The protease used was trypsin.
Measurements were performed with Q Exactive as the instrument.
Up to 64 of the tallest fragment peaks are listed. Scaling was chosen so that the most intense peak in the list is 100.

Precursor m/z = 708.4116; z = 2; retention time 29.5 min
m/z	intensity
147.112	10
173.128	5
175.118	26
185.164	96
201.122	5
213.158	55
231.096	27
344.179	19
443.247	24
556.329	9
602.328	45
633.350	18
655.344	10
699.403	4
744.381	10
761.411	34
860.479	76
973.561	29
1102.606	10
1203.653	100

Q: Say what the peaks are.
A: y1 = 147.112, y6 = 633.350, y7 = 761.411, y8 = 860.479, y9 = 973.561, y10 = 1102.606, y11 = 1203.653, y11++ = 602.328, b2 = 213.158, b4 = 443.247, b5 = 556.329, y7-NH3 = 744.381, a2 = 185.164, precursor-H2O++ = 699.403, internal VT-CO = 173.128, internal VT = 201.122, internal TE = 231.096, internal TEL = 344.179

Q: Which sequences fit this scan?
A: {"IVTELVQATGEKK": "firm"}

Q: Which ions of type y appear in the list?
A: y1, y6, y7, y8, y9, y10 and y11.

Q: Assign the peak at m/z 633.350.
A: m/z: 633.350 | Ion: y6 | Description: the last 6 residues (ATGEKK), charge 1+

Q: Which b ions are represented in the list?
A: b2, b4 and b5.

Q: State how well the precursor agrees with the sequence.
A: We calculate m/z 708.4088, so the error is +3.9 ppm.